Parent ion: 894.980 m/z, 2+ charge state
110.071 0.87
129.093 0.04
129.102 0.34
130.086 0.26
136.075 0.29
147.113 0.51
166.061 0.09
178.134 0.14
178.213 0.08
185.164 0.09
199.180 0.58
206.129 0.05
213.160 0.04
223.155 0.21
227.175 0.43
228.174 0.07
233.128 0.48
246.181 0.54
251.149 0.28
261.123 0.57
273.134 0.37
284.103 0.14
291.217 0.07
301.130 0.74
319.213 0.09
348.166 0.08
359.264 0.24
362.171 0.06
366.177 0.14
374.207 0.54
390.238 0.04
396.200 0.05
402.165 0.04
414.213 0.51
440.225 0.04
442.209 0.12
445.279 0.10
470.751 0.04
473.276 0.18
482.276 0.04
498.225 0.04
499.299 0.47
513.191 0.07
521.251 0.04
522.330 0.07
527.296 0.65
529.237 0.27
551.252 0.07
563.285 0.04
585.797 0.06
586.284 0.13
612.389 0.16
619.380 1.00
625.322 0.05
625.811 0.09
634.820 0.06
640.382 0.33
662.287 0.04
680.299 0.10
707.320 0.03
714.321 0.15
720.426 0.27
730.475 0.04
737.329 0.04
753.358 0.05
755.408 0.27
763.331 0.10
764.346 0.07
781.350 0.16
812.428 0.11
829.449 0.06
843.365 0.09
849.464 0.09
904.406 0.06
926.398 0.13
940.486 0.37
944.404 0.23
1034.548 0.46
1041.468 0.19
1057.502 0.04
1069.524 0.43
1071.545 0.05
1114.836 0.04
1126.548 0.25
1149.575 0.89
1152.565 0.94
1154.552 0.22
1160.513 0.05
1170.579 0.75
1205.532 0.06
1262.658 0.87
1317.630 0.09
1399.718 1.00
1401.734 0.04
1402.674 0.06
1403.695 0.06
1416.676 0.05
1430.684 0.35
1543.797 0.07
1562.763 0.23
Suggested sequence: IIYHLDGQETPYLVK (0.99)
Molecular formula: C84H129N19O24
Monoisotopic mass: 1787.9458 Da
Bonds covered: 13 of 14
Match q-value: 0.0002
Order not shown by the fragments: none
Peak annotations: 110.071 = imm(H); 129.102 = y1-H2O; 130.086 = y1-NH3; 136.075 = imm(Y); 147.113 = y1; 185.164 = internal-LV-CO; 199.180 = a2; 213.160 = internal-LV; 223.155 = internal-HL-CO; 227.175 = b2; 233.128 = internal-PY-CO; 246.181 = y2; 251.149 = internal-HL; 261.123 = internal-PY; 273.134 = internal-YH-CO; 301.130 = internal-YH; 359.264 = y3; 362.171 = internal-TPY; 366.177 = internal-HLD; 374.207 = internal-PYL; 390.238 = b3; 414.213 = internal-IYH; 470.751 = b8^2; 473.276 = internal-PYLV; 499.299 = a4; 522.330 = y4; 527.296 = b4; 529.237 = internal-YHLD; 585.797 = b10^2; 612.389 = a5; 619.380 = y5; 625.811 = b11-NH3^2; 640.382 = b5; 720.426 = y6; 755.408 = b6; 812.428 = b7; 849.464 = y7; 940.486 = b8; 1034.548 = y9; 1069.524 = b9; 1149.575 = y10; 1152.565 = b10-H2O; 1170.579 = b10; 1262.658 = y11; 1399.718 = y12; 1430.684 = b12

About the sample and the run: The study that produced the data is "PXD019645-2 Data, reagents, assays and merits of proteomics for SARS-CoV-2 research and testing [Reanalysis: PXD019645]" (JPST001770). The proteins underwent trypsin digestion. Instrument = Orbitrap Fusion Lumos.